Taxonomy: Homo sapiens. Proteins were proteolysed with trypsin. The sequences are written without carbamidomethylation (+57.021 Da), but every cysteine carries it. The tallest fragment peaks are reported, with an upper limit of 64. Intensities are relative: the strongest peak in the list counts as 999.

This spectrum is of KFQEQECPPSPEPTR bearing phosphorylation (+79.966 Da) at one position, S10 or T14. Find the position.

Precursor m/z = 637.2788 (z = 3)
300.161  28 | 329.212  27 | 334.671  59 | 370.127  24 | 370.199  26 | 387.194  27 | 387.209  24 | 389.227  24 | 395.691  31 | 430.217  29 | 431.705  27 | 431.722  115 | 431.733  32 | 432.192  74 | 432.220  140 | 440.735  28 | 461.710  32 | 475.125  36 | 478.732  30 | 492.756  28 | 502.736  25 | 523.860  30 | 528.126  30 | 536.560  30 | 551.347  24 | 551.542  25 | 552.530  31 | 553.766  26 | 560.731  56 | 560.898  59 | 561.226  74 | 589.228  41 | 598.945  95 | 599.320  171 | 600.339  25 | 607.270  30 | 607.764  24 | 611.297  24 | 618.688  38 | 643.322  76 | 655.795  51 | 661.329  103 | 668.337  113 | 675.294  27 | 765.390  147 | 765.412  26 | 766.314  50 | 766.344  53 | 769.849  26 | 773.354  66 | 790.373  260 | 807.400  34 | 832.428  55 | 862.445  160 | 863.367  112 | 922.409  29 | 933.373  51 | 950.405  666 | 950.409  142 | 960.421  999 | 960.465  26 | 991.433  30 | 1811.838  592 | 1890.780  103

The site that agrees with y5 2+ at 300.161 and y5 at 599.320 is S10 and not T14. The modification lies on S10, hence KFQEQECPPS[Phospho]PEPTR.

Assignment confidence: secure
Fragment annotation: y5 2+ = 300.161 | y6-H3PO4 2+ = 334.671 | b6 2+ = 395.691 | y8-H3PO4 2+ = 431.722 | y7 2+ = 432.192 | y9 2+ = 560.731 | y5 = 599.320 | b10-H3PO4 2+ = 607.270 | b5-H2O = 643.322 | b11-H3PO4 2+ = 655.795 | b5 = 661.329 | y6-H3PO4 = 668.337 | y7-H3PO4 = 765.390 | y6 = 766.314 | b6-NH3 = 773.354 | b6 = 790.373 | y8-H3PO4 = 862.445 | y7 = 863.367 | a7 = 922.409 | b7-NH3 = 933.373 | b7 = 950.405 | y8 = 960.421